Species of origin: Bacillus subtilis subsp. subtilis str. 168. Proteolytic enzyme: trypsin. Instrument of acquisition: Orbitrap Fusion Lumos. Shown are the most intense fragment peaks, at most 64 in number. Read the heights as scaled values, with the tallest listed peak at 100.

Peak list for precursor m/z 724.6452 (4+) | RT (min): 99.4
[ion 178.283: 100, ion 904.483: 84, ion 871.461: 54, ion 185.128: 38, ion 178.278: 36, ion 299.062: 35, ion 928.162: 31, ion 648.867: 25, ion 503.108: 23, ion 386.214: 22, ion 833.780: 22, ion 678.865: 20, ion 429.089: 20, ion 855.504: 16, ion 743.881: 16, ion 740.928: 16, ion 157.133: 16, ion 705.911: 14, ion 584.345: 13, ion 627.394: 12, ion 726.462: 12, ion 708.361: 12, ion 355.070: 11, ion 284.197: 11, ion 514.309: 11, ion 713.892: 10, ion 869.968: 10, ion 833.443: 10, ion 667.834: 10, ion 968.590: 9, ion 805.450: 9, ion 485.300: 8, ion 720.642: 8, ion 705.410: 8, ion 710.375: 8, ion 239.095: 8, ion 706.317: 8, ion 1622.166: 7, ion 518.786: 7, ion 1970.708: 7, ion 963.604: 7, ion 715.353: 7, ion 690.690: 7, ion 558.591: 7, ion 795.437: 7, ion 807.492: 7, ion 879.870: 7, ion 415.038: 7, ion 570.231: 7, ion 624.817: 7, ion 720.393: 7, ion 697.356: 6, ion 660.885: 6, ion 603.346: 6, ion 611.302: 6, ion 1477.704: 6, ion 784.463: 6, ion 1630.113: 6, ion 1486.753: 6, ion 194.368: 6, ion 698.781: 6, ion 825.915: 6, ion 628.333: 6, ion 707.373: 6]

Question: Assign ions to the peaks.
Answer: y4+ at 386.214, y5+ +K at 514.309, y6+ +L at 627.394, y7+ +V at 726.462, y8+ +E at 855.504, y9+ +I at 968.590, y11++ +QA at 584.345, y12++ +E at 648.867, y13++ +L at 705.410, y14++ +A at 740.928, y15++ +E at 805.450, y16++ +E at 869.968, y22+++ at 833.443, y23+++ +N at 871.461, y24+++ +V at 904.483, y25+++ +A at 928.162, b2+ +IA at 185.128, b3+ +V at 284.197, b12++ at 708.361, b13+ +A at 1486.753, b13++ at 743.881, a2+ at 157.133, p-NH3++++ at 720.393, p-NH3++++ iso1 at 720.642, y22+++ iso1 at 833.780

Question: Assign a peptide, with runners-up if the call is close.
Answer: IAVNDELRVFEEALEQAIEVLKPGGR
Conf.: firm

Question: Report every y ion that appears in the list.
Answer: y4, y5, y6, y7, y8, y9, y11, y12, y13, y14, y15, y16, y22, y23, y24 and y25.

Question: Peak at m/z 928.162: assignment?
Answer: The ion at m/z 928.162 is y25+++, corresponding to the last 25 residues (AVNDELRVFEEALEQAIEVLKPGGR), charge 3+.

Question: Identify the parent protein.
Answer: Ribosomal RNA small subunit methyltransferase H (rsmH, Q07876), residues 211 to 236.

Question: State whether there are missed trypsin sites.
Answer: After R8; 1 in total.